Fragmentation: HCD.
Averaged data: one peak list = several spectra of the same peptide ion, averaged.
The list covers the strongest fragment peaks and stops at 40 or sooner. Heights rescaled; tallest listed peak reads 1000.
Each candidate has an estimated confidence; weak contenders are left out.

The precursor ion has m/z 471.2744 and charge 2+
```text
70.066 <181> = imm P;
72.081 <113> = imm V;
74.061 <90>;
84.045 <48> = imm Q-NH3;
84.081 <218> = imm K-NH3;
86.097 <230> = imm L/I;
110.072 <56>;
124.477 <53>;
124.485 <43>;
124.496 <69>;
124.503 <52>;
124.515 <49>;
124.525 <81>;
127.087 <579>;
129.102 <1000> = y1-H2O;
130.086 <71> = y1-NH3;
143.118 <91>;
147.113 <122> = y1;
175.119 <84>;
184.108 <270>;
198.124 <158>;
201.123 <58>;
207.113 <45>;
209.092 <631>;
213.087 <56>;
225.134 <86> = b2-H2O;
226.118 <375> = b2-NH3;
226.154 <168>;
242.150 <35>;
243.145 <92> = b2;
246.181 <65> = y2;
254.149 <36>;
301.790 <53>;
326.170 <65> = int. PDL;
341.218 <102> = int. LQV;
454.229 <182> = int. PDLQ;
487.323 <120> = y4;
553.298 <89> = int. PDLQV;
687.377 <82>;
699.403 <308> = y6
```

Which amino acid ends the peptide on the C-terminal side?
Lysine [K].

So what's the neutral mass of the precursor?
Computed: 940.534 Da. Method: (m/z − 1.00728) × 2.

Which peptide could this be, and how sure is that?
1. NKPDLQVK | very strong

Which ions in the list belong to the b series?
b2.

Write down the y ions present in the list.
y1, y2, y4 and y6.

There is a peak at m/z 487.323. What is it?
Identity of m/z 487.323: y4 - the last 4 residues (LQVK), charge 1+.

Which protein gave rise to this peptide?
Glutamate/aspartate import solute-binding protein (gltI, P37902), residues 82 to 89.